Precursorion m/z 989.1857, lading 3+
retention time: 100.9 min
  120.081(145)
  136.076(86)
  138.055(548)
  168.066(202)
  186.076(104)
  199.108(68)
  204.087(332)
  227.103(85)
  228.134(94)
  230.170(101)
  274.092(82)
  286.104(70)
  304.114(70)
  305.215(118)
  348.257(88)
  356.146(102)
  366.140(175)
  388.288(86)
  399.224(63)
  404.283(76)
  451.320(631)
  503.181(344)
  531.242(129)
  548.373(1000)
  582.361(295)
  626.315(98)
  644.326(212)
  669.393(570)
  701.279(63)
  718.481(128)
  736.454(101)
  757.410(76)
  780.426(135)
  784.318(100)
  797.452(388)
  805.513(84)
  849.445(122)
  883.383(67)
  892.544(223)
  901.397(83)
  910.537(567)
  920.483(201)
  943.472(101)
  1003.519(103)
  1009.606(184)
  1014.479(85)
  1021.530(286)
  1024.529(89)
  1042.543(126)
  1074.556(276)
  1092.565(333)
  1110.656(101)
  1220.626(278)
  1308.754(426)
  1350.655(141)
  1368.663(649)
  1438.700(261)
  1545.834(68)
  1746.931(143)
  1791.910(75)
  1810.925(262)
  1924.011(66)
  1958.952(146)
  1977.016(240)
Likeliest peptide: TDSINILADVLPEEM[Oxidation]PTTVLQSMK[TMTpro] (prob. 0.80); else TDSINILADVLP[Oxidation]EEMPTTVLQSMK[TMTpro] (prob. 0.15)
The peaks do not settle the modification site.
Measured neutral mass: 2964.535 Da
Ions assigned for the first candidate: 286.104 [b3-H2O]; 304.114 [b3]; 305.215 [intact tag]; 356.146 [internal-PEE]; 399.224 [internal-LADV]; 451.320 [y1]; 503.181 [internal-PEEM[Oxidation]]; 531.242 [b5]; 582.361 [y2]; 626.315 [b6-H2O]; 644.326 [b6]; 669.393 [y3]; 701.279 [internal-PEEM[Oxidation]PT]; 757.410 [b7]; 780.426 [y4-NH3]; 797.452 [y4]; 910.537 [y5]; 943.472 [b9]; 1009.606 [y6]; 1024.529 [b10-H2O]; 1042.543 [b10]; 1110.656 [y7]; 1308.754 [y9]; 1746.931 [y13-CH4SO]; 1791.910 [b17-CH4SO]; 1810.925 [y13]; 1924.011 [y14]

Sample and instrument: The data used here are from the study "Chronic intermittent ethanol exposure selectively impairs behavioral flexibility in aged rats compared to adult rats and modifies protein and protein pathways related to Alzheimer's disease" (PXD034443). Derived from Rattus norvegicus. Sample details: material: hippocampus; time: young adult (8 weeks old at start); tmt mix: ethanol gavage and water gavage rats; fraction: 20. The protein sample was treated with trypsin for digestion. Instrument: Q Exactive HF.